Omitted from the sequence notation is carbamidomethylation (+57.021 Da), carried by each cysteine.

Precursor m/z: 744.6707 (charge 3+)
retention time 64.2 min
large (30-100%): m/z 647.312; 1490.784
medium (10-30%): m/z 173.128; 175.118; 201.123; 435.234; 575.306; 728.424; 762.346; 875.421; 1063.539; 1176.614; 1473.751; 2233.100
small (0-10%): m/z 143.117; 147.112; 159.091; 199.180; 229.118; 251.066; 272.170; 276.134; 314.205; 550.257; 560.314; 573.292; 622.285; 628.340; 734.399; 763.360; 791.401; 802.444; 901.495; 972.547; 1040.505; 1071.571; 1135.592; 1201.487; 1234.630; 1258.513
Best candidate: GSQYW(diox)RFEDGVLDPDYPR [moderate, 75%]
Explained peaks:
175.118 → y1+
272.170 → y2+
435.234 → y3+
550.257 → y4+
647.312 → y5+
762.346 → y6+
875.421 → y7+
1201.487 → b9+
1258.513 → b10+
159.091 → imm W

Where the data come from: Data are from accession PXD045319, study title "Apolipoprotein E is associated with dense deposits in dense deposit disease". Species of origin: Homo sapiens. The sample: material: laser-microdissected glomeruli (FFPE kidney biopsy); clinical group: dense deposit disease. Protein cleavage by trypsin.